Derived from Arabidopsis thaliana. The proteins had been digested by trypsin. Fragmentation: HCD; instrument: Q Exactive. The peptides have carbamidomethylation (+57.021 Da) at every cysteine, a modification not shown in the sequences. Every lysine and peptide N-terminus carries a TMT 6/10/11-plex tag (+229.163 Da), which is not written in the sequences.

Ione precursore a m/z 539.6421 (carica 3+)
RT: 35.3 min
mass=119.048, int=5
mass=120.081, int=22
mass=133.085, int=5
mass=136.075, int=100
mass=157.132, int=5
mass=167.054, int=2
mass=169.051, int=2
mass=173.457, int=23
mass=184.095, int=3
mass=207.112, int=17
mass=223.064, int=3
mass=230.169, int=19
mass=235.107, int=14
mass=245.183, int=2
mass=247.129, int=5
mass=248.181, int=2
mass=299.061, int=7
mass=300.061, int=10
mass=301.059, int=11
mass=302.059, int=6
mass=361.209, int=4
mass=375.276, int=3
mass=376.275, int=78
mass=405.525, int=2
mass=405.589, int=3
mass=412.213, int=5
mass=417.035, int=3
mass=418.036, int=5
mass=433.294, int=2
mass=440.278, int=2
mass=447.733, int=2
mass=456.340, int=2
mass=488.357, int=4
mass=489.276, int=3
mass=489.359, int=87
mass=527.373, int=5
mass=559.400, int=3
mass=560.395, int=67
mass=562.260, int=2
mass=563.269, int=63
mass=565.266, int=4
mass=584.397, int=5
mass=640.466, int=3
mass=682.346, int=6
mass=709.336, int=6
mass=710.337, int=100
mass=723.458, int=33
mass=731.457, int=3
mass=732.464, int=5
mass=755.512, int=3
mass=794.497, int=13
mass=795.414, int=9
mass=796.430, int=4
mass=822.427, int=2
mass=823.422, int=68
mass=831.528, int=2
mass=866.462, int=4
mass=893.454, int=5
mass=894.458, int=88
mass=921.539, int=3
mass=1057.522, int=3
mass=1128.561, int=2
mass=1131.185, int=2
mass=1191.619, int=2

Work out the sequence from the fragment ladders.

Precursor at m/z 539.6421 and 3+, hence neutral mass 1615.904 Da.

y ladder from the C-terminus, baseline water + proton = 19.018:
y1 376.275: +357.257 = K(+229.16)
y2 489.359: +113.084 = L/I
y3 560.395: +71.036 = A
y4 723.458: +163.063 = Y
y5 794.497: +71.039 = A
Beyond the last y ion, up to the whole peptide (MH+): 822.41 = residues left unassigned

b ladder, starting at 1.007 for a proton, read from the N-terminus:
b1 361.209: +360.202 = M with the terminal +229.16
b3 563.269: +202.060 = a gap (could be A + M, or D + S, in either order)
b4 710.337: +147.068 = F
b5 823.422: +113.085 = L/I
b6 894.458: +71.036 = A
b7 1057.522: +163.064 = Y
b8 1128.561: +71.039 = A
MH+ - H2O - last b ion: 470.34 = a gap (could be K(+229.16) + L/I, in either order)

What the steps support is M<gap 202.060>FLAYALK; they leave the rest open. Read L as L or I.

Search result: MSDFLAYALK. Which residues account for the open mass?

The gap of 202.060 is SD, calculated 202.059.
Calculated mass 1615.905 Da; observed 1615.904 Da.

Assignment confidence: almost certain
Peaks accounted for: immonium F = 120.081; immonium Y = 136.075; internal AY-CO = 207.112; cleaved tag = 230.169; internal AY = 235.107; y2++ = 245.183; b1 = 361.209; y1 = 376.275; y2 = 489.359; y3 = 560.395; b3 = 563.269; a4 = 682.346; b4 = 710.337; y4 = 723.458; y5 = 794.497; b5 = 823.422; a6 = 866.462; b6 = 894.458; b7 = 1057.522; b8 = 1128.561